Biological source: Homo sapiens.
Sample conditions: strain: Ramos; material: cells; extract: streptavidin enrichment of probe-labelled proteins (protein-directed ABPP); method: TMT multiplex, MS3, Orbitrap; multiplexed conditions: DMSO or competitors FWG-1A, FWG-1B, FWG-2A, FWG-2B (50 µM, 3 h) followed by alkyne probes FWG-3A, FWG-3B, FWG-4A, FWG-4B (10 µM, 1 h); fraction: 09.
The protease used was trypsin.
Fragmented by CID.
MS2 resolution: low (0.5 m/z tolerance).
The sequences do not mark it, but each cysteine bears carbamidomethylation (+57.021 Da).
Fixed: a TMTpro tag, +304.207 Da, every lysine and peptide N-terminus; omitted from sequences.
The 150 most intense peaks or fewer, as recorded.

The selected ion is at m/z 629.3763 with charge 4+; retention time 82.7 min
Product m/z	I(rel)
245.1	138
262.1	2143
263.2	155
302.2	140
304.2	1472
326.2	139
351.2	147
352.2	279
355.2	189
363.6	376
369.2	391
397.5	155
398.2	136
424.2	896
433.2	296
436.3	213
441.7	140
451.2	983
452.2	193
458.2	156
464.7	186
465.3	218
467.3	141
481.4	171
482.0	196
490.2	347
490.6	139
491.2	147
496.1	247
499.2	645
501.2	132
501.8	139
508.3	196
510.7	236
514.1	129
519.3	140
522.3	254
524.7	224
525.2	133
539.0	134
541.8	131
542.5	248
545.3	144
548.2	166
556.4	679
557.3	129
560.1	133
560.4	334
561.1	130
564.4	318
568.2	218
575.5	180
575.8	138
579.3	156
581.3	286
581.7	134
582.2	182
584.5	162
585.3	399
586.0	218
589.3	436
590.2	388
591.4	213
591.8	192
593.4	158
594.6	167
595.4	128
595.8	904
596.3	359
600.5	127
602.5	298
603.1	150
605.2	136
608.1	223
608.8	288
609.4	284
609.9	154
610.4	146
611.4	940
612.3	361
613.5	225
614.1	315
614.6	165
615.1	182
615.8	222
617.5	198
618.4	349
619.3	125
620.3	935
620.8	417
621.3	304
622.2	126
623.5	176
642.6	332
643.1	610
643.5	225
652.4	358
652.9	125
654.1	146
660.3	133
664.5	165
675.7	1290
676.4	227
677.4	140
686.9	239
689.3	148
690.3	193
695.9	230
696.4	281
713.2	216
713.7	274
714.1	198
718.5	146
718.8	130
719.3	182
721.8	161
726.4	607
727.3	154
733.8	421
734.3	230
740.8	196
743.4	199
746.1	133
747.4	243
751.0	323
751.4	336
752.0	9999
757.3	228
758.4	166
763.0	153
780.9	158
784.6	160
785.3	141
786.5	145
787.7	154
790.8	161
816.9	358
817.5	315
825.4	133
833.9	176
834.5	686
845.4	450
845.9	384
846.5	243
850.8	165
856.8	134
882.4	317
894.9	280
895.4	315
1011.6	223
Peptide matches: {"KPVSVAISLEGVHVIDSR": "high, 99%"}
Formula: C100[13C]14H194N26[15N]4O32 | Cleavages seen: 8 of 17 | Source protein: FERM domain-containing protein 8 (FRMD8, Q9BZ67) | Protein positions: 290-307 | Taxon: Homo sapiens | Neutral mass: 2513.476 Da | Residues whose order the peaks leave open: K1-P2, V3-A6, I7-L9, G11-V12, I15-D16, S17-R18
Interpreted peaks:
262.1 → y2+
490.2 → y4+
589.3 → y5+
726.4 → y6+
882.4 → y8+
1011.6 → y9+
834.5 → b2+
595.8 → b6++
675.7 → b14+++
752.0 → b16+++
727.3 → y6+ isotope